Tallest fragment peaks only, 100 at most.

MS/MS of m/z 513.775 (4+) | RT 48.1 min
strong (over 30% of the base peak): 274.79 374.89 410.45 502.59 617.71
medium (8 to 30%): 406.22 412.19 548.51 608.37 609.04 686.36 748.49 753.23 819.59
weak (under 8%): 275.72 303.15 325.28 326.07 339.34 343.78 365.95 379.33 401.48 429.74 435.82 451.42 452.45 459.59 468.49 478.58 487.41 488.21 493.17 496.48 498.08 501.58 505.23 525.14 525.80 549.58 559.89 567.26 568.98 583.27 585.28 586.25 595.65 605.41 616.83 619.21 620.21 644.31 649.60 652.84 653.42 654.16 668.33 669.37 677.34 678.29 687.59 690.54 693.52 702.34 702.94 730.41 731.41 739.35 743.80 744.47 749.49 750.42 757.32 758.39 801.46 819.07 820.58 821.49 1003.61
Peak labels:
m/z 274.79: y2++
m/z 325.28: y3++
m/z 374.89: b5++
m/z 410.45: b6++
m/z 451.42: y1+
m/z 452.45: y1+ isotope
m/z 502.59: b8++
m/z 505.23: b2+
m/z 548.51: y2+
m/z 549.58: y2+ isotope
m/z 608.37: y9-H2O++
m/z 617.71: y9++
m/z 677.34: b4+
m/z 678.29: b4+ isotope
m/z 693.52: b12-H2O++
m/z 748.49: b5+
m/z 749.49: b5+ isotope
m/z 753.23: b13++
m/z 819.59: b6+
m/z 820.58: b6+ isotope
Possible peptides:
1. (+304.21)-AEDGAAPSPSSETPK(+304.21) (prob. 99%)
Formula: C75[13C]14H144N18[15N]4O32
Monoisotopic mass: 2051.0668 Da
Intensity explained: 72%
Neutral mass: 2051.071 Da
Residues the ladder does not order: A1-E2, D3-G4, P7-S8, P9-E12

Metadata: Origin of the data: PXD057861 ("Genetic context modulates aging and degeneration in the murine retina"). The analysed material came from Mus musculus. Experimental condition: material: retina; mixed conditions: nine mouse strains at 4, 12 and 18 months, both sexes, plus pooled carrier channel. The peptides come from proteins digested with trypsin. Mass spectrometer Orbitrap Eclipse, fragmentation CID. Fragments were measured at unit resolution, so match them within 0.5 m/z.